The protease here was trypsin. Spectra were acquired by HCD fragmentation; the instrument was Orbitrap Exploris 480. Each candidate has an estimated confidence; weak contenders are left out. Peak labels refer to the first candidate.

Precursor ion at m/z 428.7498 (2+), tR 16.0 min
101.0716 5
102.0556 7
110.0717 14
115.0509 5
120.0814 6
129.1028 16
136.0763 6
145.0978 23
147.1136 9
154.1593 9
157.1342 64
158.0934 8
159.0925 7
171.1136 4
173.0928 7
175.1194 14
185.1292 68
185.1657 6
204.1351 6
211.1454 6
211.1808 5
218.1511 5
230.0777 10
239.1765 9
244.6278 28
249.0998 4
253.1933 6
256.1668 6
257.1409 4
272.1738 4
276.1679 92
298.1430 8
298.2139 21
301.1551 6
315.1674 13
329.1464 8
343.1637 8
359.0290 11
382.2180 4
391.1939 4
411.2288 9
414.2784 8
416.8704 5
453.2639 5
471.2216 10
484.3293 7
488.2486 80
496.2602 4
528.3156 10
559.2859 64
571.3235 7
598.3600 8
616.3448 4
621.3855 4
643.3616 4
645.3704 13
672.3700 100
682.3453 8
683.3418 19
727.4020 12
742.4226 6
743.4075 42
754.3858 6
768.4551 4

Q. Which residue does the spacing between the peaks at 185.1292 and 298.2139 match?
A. Spacing 113.0847 -> leucine or isoleucine (L/I), residue mass 113.0841.

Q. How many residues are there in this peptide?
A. 8 residues long.

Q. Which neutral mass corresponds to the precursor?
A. Applying (m/z − 1.00728) × 2 yields 855.485 Da.

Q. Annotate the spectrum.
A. 175.1194 y1, 276.1679 y2, 391.1939 y3, 488.2486 y4, 244.6278 y4^2+, 559.2859 y5, 672.3700 y6, 743.4075 y7, 185.1292 b2, 298.2139 b3, 158.0934 y1-NH3, 471.2216 y4-NH3, 157.1342 a2, 256.1668 internal-ALA

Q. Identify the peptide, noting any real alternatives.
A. LALAPDTR
Conf.: 99%

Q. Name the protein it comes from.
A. Sigma-54 dependent transcriptional regulator (DVU_2894, Q727G1, Nitratidesulfovibrio vulgaris), residues 206 to 213.